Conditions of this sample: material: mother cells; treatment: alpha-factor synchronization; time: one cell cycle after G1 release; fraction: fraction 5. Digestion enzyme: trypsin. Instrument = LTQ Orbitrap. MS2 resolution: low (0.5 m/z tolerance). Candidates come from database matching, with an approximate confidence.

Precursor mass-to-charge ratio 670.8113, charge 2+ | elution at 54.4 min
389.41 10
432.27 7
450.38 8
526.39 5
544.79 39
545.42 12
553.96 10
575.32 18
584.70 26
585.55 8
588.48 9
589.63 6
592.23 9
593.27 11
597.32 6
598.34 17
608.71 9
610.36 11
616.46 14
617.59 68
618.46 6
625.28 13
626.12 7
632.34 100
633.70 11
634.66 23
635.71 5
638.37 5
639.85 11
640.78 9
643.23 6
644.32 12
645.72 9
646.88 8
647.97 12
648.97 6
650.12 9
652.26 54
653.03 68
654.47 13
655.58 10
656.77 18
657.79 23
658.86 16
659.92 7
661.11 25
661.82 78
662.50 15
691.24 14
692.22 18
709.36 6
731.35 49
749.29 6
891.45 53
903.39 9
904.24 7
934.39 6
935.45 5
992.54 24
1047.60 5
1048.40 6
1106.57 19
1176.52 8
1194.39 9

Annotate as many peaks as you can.
575.32	y5
632.34	y6 +G
731.35	y7 +V
891.45	y8 +C(cam)
992.54	y9 +T
1106.57	y10 +N
553.96	y10(2+)
597.32	y11(2+) +S
450.38	b4
610.36	b5 +C(cam)
709.36	b6 +V
1194.39	b11
544.79	y10-H2O(2+)
432.27	b4-H2O
592.23	b5-H2O
593.27	b5-NH3
691.24	b6-H2O
692.22	b6-NH3
749.29	b7-NH3
934.39	b9-H2O
1047.60	b10-H2O
1048.40	b10-NH3
661.82	p-H2O(2+)

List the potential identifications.
FSNTC(cam)VGGEIEK
ID confidence: 0.99